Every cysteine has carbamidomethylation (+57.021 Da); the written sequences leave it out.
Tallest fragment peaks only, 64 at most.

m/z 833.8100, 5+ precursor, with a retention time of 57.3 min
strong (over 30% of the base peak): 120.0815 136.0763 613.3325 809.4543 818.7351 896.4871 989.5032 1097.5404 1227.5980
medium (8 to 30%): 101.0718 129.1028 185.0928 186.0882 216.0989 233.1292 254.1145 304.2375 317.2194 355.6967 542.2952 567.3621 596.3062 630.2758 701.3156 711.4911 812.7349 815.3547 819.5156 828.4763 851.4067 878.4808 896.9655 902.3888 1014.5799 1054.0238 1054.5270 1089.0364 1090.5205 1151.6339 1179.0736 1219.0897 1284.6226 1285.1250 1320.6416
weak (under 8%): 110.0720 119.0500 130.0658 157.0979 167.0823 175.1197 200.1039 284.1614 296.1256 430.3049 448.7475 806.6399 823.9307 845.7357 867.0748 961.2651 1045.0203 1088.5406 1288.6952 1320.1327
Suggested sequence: KADVQAPVSPSETSQANPYSEGQFLDEHHSVNFHLGLK via the M+1 peak 0.50 / KADVQAPVSPSETSQ[Deamidated]ANPYSEGQFLDEHHSVNFHLGLK 0.20 / KADVQAPVSPSETSQAN[Deamidated]PYSEGQFLDEHHSVNFHLGLK 0.20
Source protein: Telomere-associated protein RIF1 (RIF1, Q5UIP0) | Location: 1764-1801 | Measured neutral mass: 4164.014 Da (M+1 peak)
Marked peaks, assuming the first: immonium Q 101.0718; immonium H 110.0720; immonium F 120.0815; y1-H2O 129.1028; immonium Y 136.0763; int. SP-CO 157.0979; int. SP-H2O 167.0823; int. SP 185.0928; int. AN 186.0882; int. QA 200.1039; int. SQ 216.0989; int. PVS 284.1614; y3 317.2194; b7^2 355.6967; y4 430.3049; b9^2 448.7475; b5 542.2952; y5 567.3621; b6-NH3 596.3062; b6 613.3325; int. PSETSQ 630.2758; b8 809.4543; y21^3 818.7351; y7 828.4763; b9-H2O 878.4808; b9 896.4871; y15^2 896.9655; y17^2 989.5032; y9 1014.5799; y18-H2O^2 1045.0203; y18^2 1054.0238; y18^2 M+1 1054.5270; y19-H2O^2 1088.5406; y19-NH3^2 1089.0364; y19^2 1097.5404; y10 1151.6339; y20^2 1179.0736; y21-NH3^2 1219.0897; y21^2 1227.5980; y22^2 1284.6226; y22^2 M+1 1285.1250; y11 1288.6952; y23^2 1320.1327; y23^2 M+1 1320.6416

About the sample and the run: Species sampled: Homo sapiens. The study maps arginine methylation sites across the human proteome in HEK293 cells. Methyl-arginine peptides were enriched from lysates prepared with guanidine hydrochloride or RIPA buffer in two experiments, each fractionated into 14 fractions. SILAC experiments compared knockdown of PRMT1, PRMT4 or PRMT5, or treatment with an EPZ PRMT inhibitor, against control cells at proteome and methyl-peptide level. The sample: strain: HEK293; material: cells; fraction: 14. The digestion used trypsin. Spectra were acquired by HCD fragmentation.